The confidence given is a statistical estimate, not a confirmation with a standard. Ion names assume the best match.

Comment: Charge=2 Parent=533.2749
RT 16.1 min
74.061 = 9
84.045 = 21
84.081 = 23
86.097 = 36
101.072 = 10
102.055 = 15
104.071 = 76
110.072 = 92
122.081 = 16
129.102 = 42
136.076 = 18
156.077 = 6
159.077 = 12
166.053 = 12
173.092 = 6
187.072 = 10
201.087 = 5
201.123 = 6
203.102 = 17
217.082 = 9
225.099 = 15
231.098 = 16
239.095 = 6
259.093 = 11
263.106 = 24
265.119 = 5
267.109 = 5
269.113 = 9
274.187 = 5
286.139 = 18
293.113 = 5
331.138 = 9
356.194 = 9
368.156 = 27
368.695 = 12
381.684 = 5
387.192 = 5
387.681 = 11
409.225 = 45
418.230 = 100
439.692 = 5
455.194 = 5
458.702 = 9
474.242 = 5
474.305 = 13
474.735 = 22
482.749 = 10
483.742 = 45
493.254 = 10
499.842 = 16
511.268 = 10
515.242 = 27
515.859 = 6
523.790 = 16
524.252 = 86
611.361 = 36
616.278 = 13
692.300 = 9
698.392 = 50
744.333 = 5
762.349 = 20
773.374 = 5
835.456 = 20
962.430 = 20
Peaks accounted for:
274.187 → y2
474.305 → y4
611.361 → y5
698.392 → y6
835.456 → y7
418.230 → y7²⁺
482.749 → y8²⁺
231.098 → b2
368.156 → b3
455.194 → b4
474.735 → b8²⁺
409.225 → y7-H2O²⁺
474.242 → y8-NH3²⁺
387.681 → b7-H2O²⁺
74.061 → a1
203.102 → a2
84.045 → immonium E-H2O
102.055 → immonium E
110.072 → immonium H
Likeliest peptide: TEHSHTVRV - secure
Modifications: none
Chemical formula: C44H72N16O15
Monoisotopic mass: 1064.5363 Da
Precursor mass error: -1.0 ppm
Matched intensity: 42%
Bonds covered: 7 of 8
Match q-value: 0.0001
Stretches of unproven order: T6-V7

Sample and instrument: Taxonomy: Homo sapiens. The sample: strain: HMy2.C1R transfected with HLA-B*40:02; material: B lymphoblastoid cells; extract: HLA class I-bound peptides (W6/32 immunoaffinity, acid elution). The analysis was done without digesting the sample with a protease. Spectra from Q Exactive, fragmentation method HCD.